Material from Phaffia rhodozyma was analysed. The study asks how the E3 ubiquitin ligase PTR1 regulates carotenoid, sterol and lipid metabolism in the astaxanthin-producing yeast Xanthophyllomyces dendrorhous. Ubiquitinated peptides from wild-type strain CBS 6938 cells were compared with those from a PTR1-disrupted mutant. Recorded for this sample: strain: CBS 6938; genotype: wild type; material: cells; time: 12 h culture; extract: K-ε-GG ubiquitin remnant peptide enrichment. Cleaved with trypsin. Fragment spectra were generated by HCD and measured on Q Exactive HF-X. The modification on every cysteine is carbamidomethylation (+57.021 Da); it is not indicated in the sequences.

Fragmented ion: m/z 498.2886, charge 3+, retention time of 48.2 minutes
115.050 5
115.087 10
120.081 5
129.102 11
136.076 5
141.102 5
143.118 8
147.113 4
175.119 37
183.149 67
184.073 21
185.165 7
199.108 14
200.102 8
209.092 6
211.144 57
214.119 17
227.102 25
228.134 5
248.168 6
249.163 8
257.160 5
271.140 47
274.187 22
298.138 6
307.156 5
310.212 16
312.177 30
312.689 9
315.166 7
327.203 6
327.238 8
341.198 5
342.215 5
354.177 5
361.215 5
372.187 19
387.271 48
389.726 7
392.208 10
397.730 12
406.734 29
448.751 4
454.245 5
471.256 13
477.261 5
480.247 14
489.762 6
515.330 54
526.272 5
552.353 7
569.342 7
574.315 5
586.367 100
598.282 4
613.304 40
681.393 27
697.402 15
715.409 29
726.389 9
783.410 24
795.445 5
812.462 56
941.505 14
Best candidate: PLVK[+114.0429]EPEAQIVR - secure
Modifications: a diglycine remnant of ubiquitin on K4; Elemental formula: C66H113N19O20; Precursor mass error: +2.0 ppm; Share of listed intensity explained: 67%; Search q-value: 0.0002; Taxon: Phaffia rhodozyma
Annotated peaks:
y5: 586.367
a2: 183.149
b2: 211.144
y7: 812.462
y4: 515.330
y3: 387.271
y1: 175.119
y6: 715.409
y7^2+: 406.734
b5: 681.393
internal EP: 227.102
y2: 274.187
internal K[+114.0429]E: 372.187
b3: 310.212
y6-18: 697.402
internal EP-28: 199.108
y8: 941.505
y8^2+: 471.256
y7-18^2+: 397.730
internal AQ: 200.102
b4: 552.353
b6^2+: 389.726
y5-17: 569.342
internal PEA: 298.138
internal EP-18: 209.092
b8^2+: 489.762
y2-17: 257.160
b5^2+: 341.198
internal VK[+114.0429]: 342.215
b7^2+: 454.245
internal K[+114.0429]E-18: 354.177
internal K[+114.0429]EPE: 598.282